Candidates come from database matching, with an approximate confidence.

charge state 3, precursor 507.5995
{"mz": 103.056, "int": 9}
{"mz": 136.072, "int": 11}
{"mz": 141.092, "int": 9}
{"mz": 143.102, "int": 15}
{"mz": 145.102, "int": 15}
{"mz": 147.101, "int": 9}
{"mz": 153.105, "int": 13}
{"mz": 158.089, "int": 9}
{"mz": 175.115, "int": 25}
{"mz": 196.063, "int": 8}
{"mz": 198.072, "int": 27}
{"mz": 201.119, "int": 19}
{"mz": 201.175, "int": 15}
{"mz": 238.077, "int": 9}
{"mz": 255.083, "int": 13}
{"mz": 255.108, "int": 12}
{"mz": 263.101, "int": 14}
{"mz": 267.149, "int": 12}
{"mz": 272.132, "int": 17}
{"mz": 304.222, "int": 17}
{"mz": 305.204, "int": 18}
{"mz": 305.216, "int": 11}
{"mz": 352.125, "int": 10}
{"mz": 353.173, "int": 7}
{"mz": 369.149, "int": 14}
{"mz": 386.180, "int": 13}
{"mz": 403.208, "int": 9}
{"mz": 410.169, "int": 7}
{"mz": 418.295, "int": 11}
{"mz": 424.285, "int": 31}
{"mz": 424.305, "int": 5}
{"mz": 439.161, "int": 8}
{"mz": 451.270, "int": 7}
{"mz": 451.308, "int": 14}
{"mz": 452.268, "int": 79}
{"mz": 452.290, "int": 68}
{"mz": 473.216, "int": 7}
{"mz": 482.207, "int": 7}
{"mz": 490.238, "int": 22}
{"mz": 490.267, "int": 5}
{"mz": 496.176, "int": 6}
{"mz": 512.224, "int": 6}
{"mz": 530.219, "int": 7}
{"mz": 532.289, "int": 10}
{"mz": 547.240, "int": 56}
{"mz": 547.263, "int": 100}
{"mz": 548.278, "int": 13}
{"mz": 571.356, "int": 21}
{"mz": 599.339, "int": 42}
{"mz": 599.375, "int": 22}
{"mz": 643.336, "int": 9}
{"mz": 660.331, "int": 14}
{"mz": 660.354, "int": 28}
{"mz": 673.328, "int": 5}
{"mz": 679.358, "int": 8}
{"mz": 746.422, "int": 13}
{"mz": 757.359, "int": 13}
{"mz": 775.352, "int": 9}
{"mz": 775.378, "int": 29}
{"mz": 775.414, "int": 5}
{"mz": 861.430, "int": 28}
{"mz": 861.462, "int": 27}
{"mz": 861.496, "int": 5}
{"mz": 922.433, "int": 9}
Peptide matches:
1. (+304.21)-FFFDLGSNNR 0.99
PTMs: an iTRAQ 8-plex tag on the N-terminus
Monoisotopic mass: 1519.7726 Da
Explained intensity: 35%
Bond coverage: 6 of 9
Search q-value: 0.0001
Residues the ladder does not order: F1-F2, N8-R10
Fragment matches: y3 at 403.208, y4 at 490.238, y5 at 547.263, y6 at 660.331, y7 at 775.378, y8 at 922.433, b2 at 599.339, b3 at 746.422, b4 at 861.430, y1-NH3 at 158.089, y2-NH3 at 272.132, y3-NH3 at 386.180, y4-NH3 at 473.216, y7-H2O at 757.359, a1 at 424.285, a2 at 571.356, int FFD at 410.169

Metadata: Sample from Arachis hypogaea. Recorded for this sample: run type: fraction series; material: shell; extract: high-pH reversed-phase peptide fraction; itraq channels: mixed treatment conditions. Peptides were produced with trypsin as the protease. Acquisition instrument: TripleTOF 5600.